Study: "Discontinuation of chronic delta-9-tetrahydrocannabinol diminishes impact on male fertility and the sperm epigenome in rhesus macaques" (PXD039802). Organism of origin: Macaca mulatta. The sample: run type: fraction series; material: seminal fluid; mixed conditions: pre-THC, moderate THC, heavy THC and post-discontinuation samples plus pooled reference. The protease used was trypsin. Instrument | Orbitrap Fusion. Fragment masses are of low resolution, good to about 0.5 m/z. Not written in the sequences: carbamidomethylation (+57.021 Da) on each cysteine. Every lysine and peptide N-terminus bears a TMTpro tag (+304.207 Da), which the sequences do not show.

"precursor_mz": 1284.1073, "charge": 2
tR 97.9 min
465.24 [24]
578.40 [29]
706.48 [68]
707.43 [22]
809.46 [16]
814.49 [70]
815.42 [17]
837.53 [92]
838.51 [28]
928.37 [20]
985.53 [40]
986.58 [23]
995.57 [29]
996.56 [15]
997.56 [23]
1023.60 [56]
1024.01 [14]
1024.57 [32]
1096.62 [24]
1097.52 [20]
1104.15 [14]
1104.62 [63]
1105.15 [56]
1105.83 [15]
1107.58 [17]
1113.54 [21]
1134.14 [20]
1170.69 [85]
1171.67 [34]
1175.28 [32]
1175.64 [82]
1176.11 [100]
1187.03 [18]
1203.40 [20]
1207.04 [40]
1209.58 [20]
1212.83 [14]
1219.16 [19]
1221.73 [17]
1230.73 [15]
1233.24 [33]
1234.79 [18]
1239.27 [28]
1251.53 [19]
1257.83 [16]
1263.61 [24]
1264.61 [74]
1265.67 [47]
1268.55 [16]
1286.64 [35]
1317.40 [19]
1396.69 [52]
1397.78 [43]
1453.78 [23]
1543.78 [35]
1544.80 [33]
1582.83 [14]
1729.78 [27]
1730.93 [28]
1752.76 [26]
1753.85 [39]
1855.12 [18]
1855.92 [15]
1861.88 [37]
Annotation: b4 = 837.53; b6 = 1170.69; y7 = 814.49; b3 = 706.48; b5 = 1023.60; y13 = 1396.69; y13 M+1 = 1397.78; y9 = 985.53; y14 = 1543.78; b6 M+1 = 1171.67; y14 M+1 = 1544.80; b2 = 578.40; a5 = 995.57; b4 M+1 = 838.51; y15 M+1 = 1730.93; y15 = 1729.78; b12 = 1752.76; b1 = 465.24; y10-NH3 = 1096.62; y12-H2O = 1263.61; y9 M+1 = 986.58; b9 = 1453.78; b3 M+1 = 707.43; y10 = 1113.54; y10-NH3 M+1 = 1097.52; y8 = 928.37; y7 M+1 = 815.42; a4 = 809.46; b7-NH3 = 1268.55
Hits: {"CIQMWFDPAQGNPNEEVAR at M+1": "35%", "CIQ[Deamidated]MWFDPAQGNPNEEVAR": "15%", "CIQMWFDPAQ[Deamidated]GNPNEEVAR": "5%"}
Precursor neutral mass: 2566.200 Da (M+1 peak)